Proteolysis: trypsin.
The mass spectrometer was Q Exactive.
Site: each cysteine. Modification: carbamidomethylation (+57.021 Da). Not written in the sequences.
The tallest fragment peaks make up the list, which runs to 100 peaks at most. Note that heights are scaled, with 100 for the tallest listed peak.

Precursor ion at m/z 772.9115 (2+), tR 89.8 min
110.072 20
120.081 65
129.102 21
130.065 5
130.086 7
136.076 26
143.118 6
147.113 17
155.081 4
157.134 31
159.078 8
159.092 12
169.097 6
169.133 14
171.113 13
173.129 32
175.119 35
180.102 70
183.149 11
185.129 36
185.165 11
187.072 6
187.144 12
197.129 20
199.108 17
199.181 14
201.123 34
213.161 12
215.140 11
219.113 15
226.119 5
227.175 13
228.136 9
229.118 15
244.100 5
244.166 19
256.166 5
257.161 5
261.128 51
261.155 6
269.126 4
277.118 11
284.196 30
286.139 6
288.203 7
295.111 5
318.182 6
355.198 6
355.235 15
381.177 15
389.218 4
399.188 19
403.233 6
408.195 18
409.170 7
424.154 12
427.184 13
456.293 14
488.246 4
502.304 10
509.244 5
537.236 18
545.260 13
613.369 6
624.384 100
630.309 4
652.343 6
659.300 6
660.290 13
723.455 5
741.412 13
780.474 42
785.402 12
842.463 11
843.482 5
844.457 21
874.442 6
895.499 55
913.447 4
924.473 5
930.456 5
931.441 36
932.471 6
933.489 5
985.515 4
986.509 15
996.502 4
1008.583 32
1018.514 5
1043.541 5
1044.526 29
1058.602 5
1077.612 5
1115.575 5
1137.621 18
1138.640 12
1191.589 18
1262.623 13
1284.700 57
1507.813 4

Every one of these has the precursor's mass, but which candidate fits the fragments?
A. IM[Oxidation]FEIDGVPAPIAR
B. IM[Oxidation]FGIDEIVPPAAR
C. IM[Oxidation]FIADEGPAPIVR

Option A. Totals of matched b and y ions: 12 for A, 6 for B and 5 for C.

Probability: 99%
What each peak is: y6+ = 624.38 | immonium F = 120.08 | y12+ = 1284.70 | y9+ = 895.50 | b2+ = 261.13 | y8+ = 780.47 | y1+ = 175.12 | y10+ = 1008.58 | b2-CH4SO+ = 197.13 | b4+ = 537.24 | y11+ = 1137.62 | b3+ = 408.20 | y4+ = 456.29 | int(M[Oxidation]FE) = 424.15 | int(IDG) = 286.14 | y7+ = 723.46 | a4+ = 509.24